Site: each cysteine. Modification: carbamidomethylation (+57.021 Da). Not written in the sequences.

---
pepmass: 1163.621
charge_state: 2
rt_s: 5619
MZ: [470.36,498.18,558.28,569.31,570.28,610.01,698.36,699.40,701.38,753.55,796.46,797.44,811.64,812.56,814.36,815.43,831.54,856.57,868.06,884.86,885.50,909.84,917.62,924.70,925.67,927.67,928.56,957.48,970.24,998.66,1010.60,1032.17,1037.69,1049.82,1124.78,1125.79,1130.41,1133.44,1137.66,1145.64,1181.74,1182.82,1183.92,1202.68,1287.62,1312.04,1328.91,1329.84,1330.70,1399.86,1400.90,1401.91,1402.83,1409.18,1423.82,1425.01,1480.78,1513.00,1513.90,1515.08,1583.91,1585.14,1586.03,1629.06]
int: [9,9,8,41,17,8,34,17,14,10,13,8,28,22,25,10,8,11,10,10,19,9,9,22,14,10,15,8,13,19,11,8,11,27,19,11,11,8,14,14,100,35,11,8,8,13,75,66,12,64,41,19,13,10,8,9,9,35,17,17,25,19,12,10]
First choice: IDWGAAEALAFGSLLLEGTHVR
Conf.: highly likely
Mods: none
Molecular formula: C106H164N28O31
Calculated mass: 2325.2117 Da
Share of listed intensity explained: 67%
Bonds covered: 12 of 21
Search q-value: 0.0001
Protein match: oxoglutarate dehydrogenase (succinyl-transferring) (Tb11.01.1740, Q383T1)
Protein positions: 652-673
Order not fixed by the main ion series: I1-D2, W3-E7, G18-R22
Matched peaks: y5 at 569.31, y6 at 698.36, y7 at 811.64, y8 at 924.70, y9 at 1037.69, y10 at 1124.78, y11 at 1181.74, y12 at 1328.91, y13 at 1399.86, y14 at 1513.00, y15 at 1583.91, y20(2+) at 1049.82, b8 at 814.36, b9 at 927.67, b10 at 998.66, b11 at 1145.64, b12 at 1202.68, b16 at 1629.06, b8-H2O at 796.46, y5 iso1 at 570.28, y6 iso1 at 699.40, b8-H2O iso1 at 797.44, b8 iso1 at 815.43, y8 iso1 at 925.67, y10 iso1 at 1125.79, y11 iso1 at 1182.82, y12 iso1 at 1329.84, y13 iso1 at 1400.90, y14 iso1 at 1513.90

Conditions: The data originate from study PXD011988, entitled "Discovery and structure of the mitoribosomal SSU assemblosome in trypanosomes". The biological material was derived from Trypanosoma brucei brucei TREU927. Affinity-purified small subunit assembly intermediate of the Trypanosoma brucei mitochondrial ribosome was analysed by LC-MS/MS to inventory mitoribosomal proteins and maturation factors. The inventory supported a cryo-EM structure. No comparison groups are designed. Experimental condition: strain: TREU927; material: affinity-purified mitoribosomal small subunit assembly intermediate. Digestion enzyme: trypsin. Data acquired on LTQ Orbitrap Elite. Fragment m/z values are accurate only to about 0.5.